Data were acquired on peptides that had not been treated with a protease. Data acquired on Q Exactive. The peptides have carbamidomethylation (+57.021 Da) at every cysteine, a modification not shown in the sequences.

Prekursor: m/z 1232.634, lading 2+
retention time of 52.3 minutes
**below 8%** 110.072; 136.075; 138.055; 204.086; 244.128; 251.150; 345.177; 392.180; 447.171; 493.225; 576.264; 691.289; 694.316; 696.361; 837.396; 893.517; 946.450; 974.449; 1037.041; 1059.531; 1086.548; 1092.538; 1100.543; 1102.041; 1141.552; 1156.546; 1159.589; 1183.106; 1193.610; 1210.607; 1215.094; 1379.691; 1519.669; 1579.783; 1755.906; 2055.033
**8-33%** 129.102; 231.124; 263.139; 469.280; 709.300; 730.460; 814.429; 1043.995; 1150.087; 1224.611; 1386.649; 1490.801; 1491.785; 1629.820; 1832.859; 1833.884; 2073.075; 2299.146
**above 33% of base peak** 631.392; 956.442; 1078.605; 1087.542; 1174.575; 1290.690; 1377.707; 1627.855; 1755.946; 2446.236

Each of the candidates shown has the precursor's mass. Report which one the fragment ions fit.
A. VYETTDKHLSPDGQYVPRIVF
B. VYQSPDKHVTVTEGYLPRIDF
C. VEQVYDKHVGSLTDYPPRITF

Candidate A. b and y ions matched: 28 for A, 5 for B and 3 for C.

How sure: 0.99
Fragment annotation: immonium H (110.072); immonium Y (136.075); DK internal (244.128); HL internal (251.150); b2 (263.139); TDK internal (345.177); b3 (392.180); ETTD internal (447.171); b4 (493.225); b5-18 (576.264); y5 (631.392); b6-18 (691.289); b6 (709.300); y6 (730.460); y14^2+ (814.429); b7 (837.396); y7 (893.517); b8-18 (956.442); b8 (974.449); y18^2+ (1037.041); b18^2+ (1043.995); y9 (1078.605); b9 (1087.542); y19-18^2+ (1092.538); b19^2+ (1100.543); b20^2+ (1150.087); b10-18 (1156.546); b10 (1174.575); y20^2+ (1183.106); y10 (1193.610); y11 (1290.690); y12 (1377.707); b12 (1386.649); y13 (1490.801); y14 (1627.855); y15 (1755.946); b16 (1833.884); y18-18 (2055.033); y18 (2073.075); b20 (2299.146)